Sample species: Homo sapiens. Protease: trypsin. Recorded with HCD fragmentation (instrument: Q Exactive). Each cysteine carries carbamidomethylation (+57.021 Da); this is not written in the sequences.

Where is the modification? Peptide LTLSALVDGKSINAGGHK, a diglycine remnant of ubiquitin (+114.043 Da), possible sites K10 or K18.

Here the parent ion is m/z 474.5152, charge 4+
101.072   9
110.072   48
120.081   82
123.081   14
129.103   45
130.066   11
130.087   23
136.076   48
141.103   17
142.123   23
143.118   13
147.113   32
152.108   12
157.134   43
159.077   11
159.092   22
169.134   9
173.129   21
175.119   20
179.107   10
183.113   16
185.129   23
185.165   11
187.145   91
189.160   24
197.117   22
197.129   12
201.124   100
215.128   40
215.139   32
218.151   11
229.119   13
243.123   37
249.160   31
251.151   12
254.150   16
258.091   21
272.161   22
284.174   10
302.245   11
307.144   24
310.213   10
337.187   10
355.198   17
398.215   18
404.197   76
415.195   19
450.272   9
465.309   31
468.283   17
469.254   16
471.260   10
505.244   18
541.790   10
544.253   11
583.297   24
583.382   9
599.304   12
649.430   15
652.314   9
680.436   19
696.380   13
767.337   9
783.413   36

Modification site K10, peptide LTLSALVDGK(gg)SINAGGHK. y1 at 147.113, y5 at 469.254 and y8 at 783.413: consistent with K10, not with K18.

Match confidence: high
Peaks accounted for:
147.113: y1 +K
284.174: y2 +H
398.215: y4 +GG
469.254: y5 +A
583.297: y6 +N
696.380: y7 +I
783.413: y8 +S
541.790: y10²⁺ +GK(gg)
599.304: y11²⁺ +D
215.139: b2 +LT
129.103: y1-H2O
130.087: y1-NH3
197.129: b2-H2O
310.213: b3-H2O
468.283: b5-H2O
680.436: b7-H2O
187.145: a2
254.150: LSA-H2O internal
272.161: LSA internal
415.195: DGK(gg) internal
110.072: Imm-H